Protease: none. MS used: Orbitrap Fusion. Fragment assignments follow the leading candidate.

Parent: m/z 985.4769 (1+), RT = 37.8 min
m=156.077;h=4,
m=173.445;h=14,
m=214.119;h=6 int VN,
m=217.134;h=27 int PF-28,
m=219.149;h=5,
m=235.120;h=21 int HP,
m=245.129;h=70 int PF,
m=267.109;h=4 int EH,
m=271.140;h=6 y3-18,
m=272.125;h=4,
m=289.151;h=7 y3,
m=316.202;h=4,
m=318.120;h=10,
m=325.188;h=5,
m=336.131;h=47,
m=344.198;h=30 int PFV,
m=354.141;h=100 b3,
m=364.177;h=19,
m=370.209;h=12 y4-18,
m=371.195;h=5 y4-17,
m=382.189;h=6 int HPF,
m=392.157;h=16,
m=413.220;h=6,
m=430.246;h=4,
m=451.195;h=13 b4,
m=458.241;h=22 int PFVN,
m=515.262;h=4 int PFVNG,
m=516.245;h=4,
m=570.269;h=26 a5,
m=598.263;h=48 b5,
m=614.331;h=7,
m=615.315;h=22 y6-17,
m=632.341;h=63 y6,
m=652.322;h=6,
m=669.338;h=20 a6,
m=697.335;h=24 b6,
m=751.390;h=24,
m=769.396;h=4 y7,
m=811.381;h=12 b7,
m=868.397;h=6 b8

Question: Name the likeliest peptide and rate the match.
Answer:
- SEHPFVNGV | very high, 99%

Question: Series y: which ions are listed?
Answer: y3, y6 and y7.

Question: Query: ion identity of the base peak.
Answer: The peak at m/z 354.141 comes from b3, that is, the first 3 residues (SEH), charge 1+.